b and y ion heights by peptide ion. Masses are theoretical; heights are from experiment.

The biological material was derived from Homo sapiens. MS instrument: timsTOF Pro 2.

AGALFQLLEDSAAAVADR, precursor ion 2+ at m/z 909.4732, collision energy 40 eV
- 361.183 72.7 [y3]
- 460.251 56.8 [y4]
- 460.255 100.0 [b5]
- 588.314 59.1 [b6]
- 602.326 81.8 [y6]
- 673.363 64.8 [y7]
- 701.398 75.0 [b7]
- 760.395 53.4 [y8]
- 814.482 71.6 [b8]
- 875.422 48.9 [y9]
- 943.525 21.6 [b9]
- 1004.464 97.7 [y10]
- 1117.548 33.0 [y11]
- 1145.584 43.2 [b11]
- 1230.632 36.4 [y12]
- 1358.691 40.9 [y13]
- 1358.695 10.2 [b14]
- 1457.763 23.9 [b15]

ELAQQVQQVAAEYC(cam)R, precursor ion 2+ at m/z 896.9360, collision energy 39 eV
- 335.150 84.4 [y2]
- 442.230 42.2 [b4]
- 498.213 63.0 [y3]
- 570.288 16.2 [b5]
- 627.255 100.0 [y4]
- 669.357 41.6 [b6]
- 698.293 52.0 [y5]
- 769.330 34.4 [y6]
- 797.415 25.3 [b7]
- 868.398 11.7 [y7]
- 925.474 33.8 [b8]
- 996.457 47.4 [y8]
- 1024.542 33.8 [b9]
- 1095.579 14.3 [b10]
- 1124.515 21.4 [y9]
- 1166.616 32.5 [b11]
- 1223.584 40.3 [y10]
- 1295.659 13.6 [b12]
- 1351.642 31.8 [y11]
- 1479.701 20.1 [y12]

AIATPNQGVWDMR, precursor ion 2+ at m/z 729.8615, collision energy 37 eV
- 256.166 100.0 [b3]
- 306.159 23.3 [y2]
- 357.213 57.5 [b4]
- 421.186 48.3 [y3]
- 607.266 61.7 [y4]
- 706.334 41.7 [y5]
- 763.356 22.5 [y6]
- 852.457 7.5 [b9]
- 891.414 33.3 [y7]
- 1005.457 39.2 [y8]
- 1102.510 40.0 [y9]
- 1203.557 35.8 [y10]
- 1274.595 63.3 [y11]

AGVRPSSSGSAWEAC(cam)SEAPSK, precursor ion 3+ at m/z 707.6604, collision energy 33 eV
- 331.198 79.5 [y3]
- 402.235 47.0 [y4]
- 572.281 97.6 [b12²⁺]
- 618.309 57.8 [y6]
- 636.802 51.8 [b13²⁺]
- 655.352 55.4 [b7]
- 742.384 100.0 [b8]
- 778.340 54.2 [y7]
- 849.377 26.5 [y8]
- 886.438 48.2 [b10]
- 957.475 60.3 [b11]
- 978.420 54.2 [y9]
- 1143.554 26.5 [b12]
- 1164.499 77.1 [y10]
- 1343.634 66.3 [b14]

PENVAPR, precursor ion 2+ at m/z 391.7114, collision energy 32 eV
- 272.172 45.0 [y2]
- 341.146 100.0 [b3]
- 343.209 65.7 [y3]
- 442.277 44.3 [y4]
- 556.320 87.2 [y5]
- 685.363 34.3 [y6]

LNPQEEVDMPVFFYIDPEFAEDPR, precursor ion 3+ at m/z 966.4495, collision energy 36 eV
- 272.172 90.0 [y2]
- 480.725 55.0 [y8²⁺]
- 516.241 25.0 [y4]
- 538.238 65.0 [y9²⁺]
- 582.288 57.5 [b5]
- 711.331 53.7 [b6]
- 734.347 75.0 [y6]
- 749.846 98.8 [y12²⁺]
- 810.399 100.0 [b7]
- 863.389 83.7 [y7]
- 921.441 88.8 [y15²⁺]
- 925.426 57.5 [b8]
- 960.442 100.0 [y8]
- 1056.467 57.5 [b9]
- 1075.469 75.0 [y9]
- 1094.009 50.0 [y18²⁺]
- 1188.553 50.0 [y10]
- 1223.051 81.2 [y20²⁺]
- 1252.588 62.5 [b11]
- 1399.656 22.5 [b12]
- 1546.725 11.3 [b13]

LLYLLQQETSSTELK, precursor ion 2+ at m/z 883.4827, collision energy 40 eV
- 260.197 37.1 [y2]
- 389.239 51.6 [y3]
- 390.239 100.0 [b3]
- 490.287 35.2 [y4]
- 503.323 64.8 [b4]
- 577.319 40.9 [y5]
- 616.407 44.0 [b5]
- 664.351 39.6 [y6]
- 744.465 87.4 [b6]
- 765.399 25.8 [y7]
- 872.524 35.2 [b7]
- 894.441 44.7 [y8]
- 1001.567 36.5 [b8]
- 1022.500 22.6 [y9]
- 1102.614 11.3 [b9]
- 1150.559 57.2 [y10]
- 1189.646 8.8 [b10]
- 1263.643 25.8 [y11]
- 1376.727 32.7 [y12]
- 1377.726 56.0 [b12]
- 1539.790 5.7 [y13]